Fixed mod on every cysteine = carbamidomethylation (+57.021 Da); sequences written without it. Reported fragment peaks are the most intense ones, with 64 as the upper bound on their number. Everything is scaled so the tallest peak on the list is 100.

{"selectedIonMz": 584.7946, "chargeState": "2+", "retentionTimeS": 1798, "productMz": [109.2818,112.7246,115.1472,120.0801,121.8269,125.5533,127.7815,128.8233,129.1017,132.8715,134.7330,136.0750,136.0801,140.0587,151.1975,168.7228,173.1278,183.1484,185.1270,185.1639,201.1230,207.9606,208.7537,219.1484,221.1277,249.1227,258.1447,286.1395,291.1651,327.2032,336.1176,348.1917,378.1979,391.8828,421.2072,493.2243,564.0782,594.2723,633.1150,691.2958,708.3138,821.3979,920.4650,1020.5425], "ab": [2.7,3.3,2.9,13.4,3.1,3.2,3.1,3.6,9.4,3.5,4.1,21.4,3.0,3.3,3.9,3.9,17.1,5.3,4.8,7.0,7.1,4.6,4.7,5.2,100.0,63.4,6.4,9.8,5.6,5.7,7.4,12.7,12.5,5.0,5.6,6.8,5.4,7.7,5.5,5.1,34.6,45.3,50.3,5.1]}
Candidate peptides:
1. TFVINTDSSGK (prob. 0.99)
Calculated mass: 1167.5772 Da
Error: -2.2 ppm
Matched intensity: 68%
From protein: Alpha-2-macroglobulin domain protein (Fjoh_1529, A5FJR3)
Organism: Flavobacterium johnsoniae
Precursor neutral mass: 1167.575 Da
Assigned peaks:
immonium F 120.0801
y_1-H2O 129.1017
a_2 221.1277
b_2 249.1227
y_3 291.1651
internal-VIN 327.2032
b_3 348.1917
y_4 378.1979
y_5 493.2243
y_6 594.2723
y_7 708.3138
y_8 821.3979
y_9 920.4650

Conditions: The sample analysed here came from Flavobacterium johnsoniae UW101. Experimental condition: strain: UW101; extract: SDS-PAGE gel bands, trypsin digest. Peptides were produced with trypsin as the protease. Recorded on Orbitrap Fusion Lumos.